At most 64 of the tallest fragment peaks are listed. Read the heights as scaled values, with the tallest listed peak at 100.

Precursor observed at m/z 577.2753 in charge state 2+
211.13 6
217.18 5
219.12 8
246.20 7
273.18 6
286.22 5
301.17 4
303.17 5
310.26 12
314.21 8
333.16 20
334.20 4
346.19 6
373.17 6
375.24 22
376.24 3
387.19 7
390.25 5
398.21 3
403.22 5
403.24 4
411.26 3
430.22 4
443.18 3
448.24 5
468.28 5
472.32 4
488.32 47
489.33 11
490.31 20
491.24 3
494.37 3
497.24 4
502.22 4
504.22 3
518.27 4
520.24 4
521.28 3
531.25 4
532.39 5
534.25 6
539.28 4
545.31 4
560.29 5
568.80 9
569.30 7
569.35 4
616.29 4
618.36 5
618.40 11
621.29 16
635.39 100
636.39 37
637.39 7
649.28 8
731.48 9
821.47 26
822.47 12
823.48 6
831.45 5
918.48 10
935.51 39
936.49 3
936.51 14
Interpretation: SMNWFLEAR
Estimated confidence: secure
Mods: none | Mass error: -2.2 ppm | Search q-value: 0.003 | Protein's organism: Saccharomyces cerevisiae | Measured neutral mass: 1152.536 Da | Stretches of unproven order: S1-M2, A8-R9
Labelled peaks: [(219.12, "b2"), (246.20, "y2"), (333.16, "b3"), (375.24, "y3"), (376.24, "y3 M+1"), (411.26, "y6 2+"), (468.28, "y7 2+"), (488.32, "y4"), (489.33, "y4 M+1"), (502.22, "b4-NH3"), (618.40, "y5-NH3"), (635.39, "y5"), (636.39, "y5 M+1"), (649.28, "b5-NH3"), (821.47, "y6"), (822.47, "y6 M+1"), (918.48, "y7-NH3"), (935.51, "y7"), (936.49, "y7 M+1")]

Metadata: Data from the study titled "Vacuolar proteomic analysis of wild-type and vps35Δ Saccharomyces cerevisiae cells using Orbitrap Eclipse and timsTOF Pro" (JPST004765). Species of origin: Saccharomyces cerevisiae. Sample conditions: strain: BY4741; material: isolated vacuoles; genotype: vps35 deletion; time: stationary phase. The digesting enzyme was trypsin. Fragments were measured at unit resolution, so match them within 0.5 m/z.